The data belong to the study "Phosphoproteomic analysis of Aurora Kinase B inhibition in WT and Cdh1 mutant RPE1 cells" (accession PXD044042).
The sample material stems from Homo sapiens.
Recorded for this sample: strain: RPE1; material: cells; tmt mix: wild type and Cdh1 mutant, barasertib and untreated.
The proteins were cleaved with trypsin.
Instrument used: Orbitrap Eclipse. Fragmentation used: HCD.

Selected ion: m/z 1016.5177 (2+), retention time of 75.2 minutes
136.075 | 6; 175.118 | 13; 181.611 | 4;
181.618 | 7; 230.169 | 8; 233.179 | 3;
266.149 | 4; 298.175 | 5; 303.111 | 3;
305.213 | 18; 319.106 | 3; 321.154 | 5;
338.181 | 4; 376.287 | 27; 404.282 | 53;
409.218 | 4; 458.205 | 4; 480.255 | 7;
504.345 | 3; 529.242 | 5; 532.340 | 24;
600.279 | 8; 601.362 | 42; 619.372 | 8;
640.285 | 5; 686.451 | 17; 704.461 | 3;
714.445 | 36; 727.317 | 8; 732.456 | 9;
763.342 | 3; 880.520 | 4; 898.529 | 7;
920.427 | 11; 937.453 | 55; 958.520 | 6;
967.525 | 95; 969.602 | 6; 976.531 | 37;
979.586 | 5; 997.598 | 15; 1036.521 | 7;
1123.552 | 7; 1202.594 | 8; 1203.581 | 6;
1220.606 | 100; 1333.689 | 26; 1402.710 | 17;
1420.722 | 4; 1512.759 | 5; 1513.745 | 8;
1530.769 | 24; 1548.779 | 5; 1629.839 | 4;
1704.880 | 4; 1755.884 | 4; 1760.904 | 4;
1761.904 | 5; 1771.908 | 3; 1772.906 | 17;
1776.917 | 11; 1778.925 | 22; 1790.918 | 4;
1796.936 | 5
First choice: (tmtpro)-VQS(ph)LPSVPLSC(cam)AAYR - 0.99
Mods: a TMTpro tag on the N-terminus, phosphorylation on S3 and carbamidomethylation on C11
Elemental formula: C80[13C]7H144N21[15N]2O28PS
Calculated mass: 2031.0185 Da
Precursor mass error: +1.2 ppm
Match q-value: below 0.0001
Species: Homo sapiens
Measured neutral mass: 2031.021 Da
Residues the ladder does not order: P8-L9
Annotation: {"1220.606": "y11", "967.525": "prec-H3PO4 2+", "937.453": "y8", "404.282": "b1", "601.362": "b3-H3PO4", "714.445": "b4-H3PO4", "376.287": "a1", "1333.689": "y12", "532.340": "b2", "1530.769": "y14-H3PO4", "305.213": "cleaved tag", "1402.710": "y13-H3PO4", "997.598": "b7-H3PO4", "175.118": "y1", "920.427": "y8-NH3", "1202.594": "y11-H2O", "727.317": "y6", "600.279": "int PLSC(cam)AA", "1036.521": "y9", "898.529": "b6-H3PO4", "480.255": "y4", "1123.552": "y10", "1203.581": "y11-NH3", "136.075": "immonium Y", "321.154": "y2-NH3", "640.285": "y5", "298.175": "int LPS", "529.242": "int PLSC(cam)A", "409.218": "y3", "338.181": "y2", "458.205": "int PLSC(cam)", "504.345": "a2", "319.106": "int SC(cam)A", "303.111": "int C(cam)AA"}